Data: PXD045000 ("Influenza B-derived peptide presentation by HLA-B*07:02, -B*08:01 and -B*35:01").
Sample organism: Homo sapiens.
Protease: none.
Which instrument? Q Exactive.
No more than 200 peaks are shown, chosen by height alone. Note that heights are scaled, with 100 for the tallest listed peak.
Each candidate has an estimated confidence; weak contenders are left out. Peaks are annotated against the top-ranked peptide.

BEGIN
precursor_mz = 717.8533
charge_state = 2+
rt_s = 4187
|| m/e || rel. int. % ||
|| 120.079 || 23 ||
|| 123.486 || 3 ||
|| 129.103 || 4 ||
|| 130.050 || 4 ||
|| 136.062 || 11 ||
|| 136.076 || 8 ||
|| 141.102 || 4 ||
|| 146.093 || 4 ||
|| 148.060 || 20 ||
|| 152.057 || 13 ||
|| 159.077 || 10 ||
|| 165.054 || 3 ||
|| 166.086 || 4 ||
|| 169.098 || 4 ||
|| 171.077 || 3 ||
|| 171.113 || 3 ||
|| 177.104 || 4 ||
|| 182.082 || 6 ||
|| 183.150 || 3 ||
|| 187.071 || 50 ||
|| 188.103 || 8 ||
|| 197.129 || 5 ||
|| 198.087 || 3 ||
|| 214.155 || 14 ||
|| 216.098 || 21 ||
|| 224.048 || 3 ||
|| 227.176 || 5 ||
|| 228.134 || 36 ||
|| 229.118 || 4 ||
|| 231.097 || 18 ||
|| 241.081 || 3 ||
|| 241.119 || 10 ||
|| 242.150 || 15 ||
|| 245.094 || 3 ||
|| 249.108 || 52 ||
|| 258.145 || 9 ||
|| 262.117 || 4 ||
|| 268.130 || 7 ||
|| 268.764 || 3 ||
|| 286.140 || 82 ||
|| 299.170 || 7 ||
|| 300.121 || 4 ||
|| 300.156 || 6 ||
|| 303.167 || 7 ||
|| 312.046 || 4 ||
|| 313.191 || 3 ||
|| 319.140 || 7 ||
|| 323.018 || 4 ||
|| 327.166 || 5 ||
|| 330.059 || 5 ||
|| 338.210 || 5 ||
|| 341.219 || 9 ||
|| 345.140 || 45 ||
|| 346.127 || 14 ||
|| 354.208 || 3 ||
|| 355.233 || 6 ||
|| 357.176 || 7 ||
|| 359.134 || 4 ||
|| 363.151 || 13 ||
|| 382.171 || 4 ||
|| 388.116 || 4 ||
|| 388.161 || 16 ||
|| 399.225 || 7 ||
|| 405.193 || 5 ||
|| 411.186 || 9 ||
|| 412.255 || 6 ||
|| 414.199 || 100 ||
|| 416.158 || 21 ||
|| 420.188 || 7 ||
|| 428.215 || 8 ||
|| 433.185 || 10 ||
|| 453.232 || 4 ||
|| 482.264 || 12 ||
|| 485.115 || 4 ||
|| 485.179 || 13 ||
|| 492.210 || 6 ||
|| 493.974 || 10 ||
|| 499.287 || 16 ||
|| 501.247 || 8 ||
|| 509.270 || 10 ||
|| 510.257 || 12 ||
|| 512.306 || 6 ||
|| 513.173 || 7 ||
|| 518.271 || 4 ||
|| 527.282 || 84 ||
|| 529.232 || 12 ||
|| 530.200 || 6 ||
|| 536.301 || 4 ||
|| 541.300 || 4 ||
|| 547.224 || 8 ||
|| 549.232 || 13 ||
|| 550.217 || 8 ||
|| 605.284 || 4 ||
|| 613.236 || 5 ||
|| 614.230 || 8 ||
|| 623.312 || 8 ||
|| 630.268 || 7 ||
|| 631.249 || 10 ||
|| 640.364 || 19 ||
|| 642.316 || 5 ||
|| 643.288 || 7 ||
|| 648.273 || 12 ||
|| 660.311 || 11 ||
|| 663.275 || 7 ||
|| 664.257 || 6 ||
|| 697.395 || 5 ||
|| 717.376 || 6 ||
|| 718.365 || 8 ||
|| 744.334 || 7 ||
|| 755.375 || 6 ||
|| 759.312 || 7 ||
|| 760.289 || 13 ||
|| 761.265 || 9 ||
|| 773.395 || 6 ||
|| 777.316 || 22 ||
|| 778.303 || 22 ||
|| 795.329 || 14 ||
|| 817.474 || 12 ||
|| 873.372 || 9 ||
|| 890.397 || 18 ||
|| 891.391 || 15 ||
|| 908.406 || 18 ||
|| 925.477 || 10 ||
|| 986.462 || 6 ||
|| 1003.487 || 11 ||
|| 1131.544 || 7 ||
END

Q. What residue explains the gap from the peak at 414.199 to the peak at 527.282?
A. The gap comes to 113.083. The residue that fits is leucine or isoleucine (L/I), residue mass 113.084.

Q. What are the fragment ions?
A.
ion	m/z
y1	148.060
y2	249.108
y3	363.151
y8	795.329
y9	908.406
b2	187.071
b3	286.140
b4	414.199
b5	527.282
b6	640.364
b10	925.477
y1-18	130.050
y2-18	231.097
y3-18	345.140
y3-17	346.127
y4-18	492.210
y5-18	549.232
y5-17	550.217
y6-18	663.275
y6-17	664.257
y8-18	777.316
y8-17	778.303
y9-18	890.397
y10-18	1003.487
y11-18	1131.544
b3-18	268.130
b5-18	509.270
b5-17	510.257
a2	159.077
a3	258.145
a5	499.287
int(AV)	171.113
int(NT-28)	188.103
int(NT-18)	198.087
int(QI-28)	214.155
int(NT)	216.098
int(IL)	227.176
int(VQ)	228.134
int(QI)	242.150
int(FN)	262.117
int(AVQ)	299.170
int(NGF)	319.140
int(VQI)	341.219
int(QIL)	355.233
int(AVQI)	412.255
int(GFNT)	420.188
int(NGFN)	433.185
immonium F	120.079

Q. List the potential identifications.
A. DAVQILGGNGFNTE 99%

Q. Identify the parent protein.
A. Medium-chain specific acyl-CoA dehydrogenase, mitochondrial (ACADM, P11310), residues 371 to 384.